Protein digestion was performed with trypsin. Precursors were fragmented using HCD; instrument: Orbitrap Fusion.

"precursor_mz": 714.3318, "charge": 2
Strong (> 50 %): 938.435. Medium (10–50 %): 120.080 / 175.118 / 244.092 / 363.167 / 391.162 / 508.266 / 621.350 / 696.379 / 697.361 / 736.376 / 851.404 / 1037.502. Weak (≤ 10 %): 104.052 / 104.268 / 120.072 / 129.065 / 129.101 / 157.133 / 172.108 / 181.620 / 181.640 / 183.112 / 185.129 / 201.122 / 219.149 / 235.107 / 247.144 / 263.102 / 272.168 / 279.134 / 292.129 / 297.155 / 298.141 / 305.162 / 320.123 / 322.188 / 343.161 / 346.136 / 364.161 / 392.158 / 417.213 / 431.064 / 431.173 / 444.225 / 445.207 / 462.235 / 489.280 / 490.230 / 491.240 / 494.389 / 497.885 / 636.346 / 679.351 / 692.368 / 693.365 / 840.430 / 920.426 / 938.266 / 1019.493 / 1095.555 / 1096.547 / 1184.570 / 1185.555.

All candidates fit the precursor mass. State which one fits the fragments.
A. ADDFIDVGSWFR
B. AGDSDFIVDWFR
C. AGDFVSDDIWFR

C, i.e. AGDFVSDDIWFR. Ion types: b and y; matched: 3 for A, 6 for B and 13 for C.

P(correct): 0.99
Labelled peaks:
- immonium F, 120.080
- b2, 129.065
- y1, 175.118
- internal-FV-CO, 219.149
- internal-DF-CO, 235.107
- b3, 244.092
- internal-FV, 247.144
- internal-DF, 263.102
- y2-NH3, 305.162
- internal-GDF, 320.123
- y2, 322.188
- a4, 363.167
- b4, 391.162
- internal-SDDI, 431.173
- a5, 462.235
- b5, 490.230
- y3-NH3, 491.240
- y3, 508.266
- y4, 621.350
- y5, 736.376
- y6, 851.404
- y7-H2O, 920.426
- y7, 938.435
- y8-H2O, 1019.493
- y8, 1037.502
- y9, 1184.570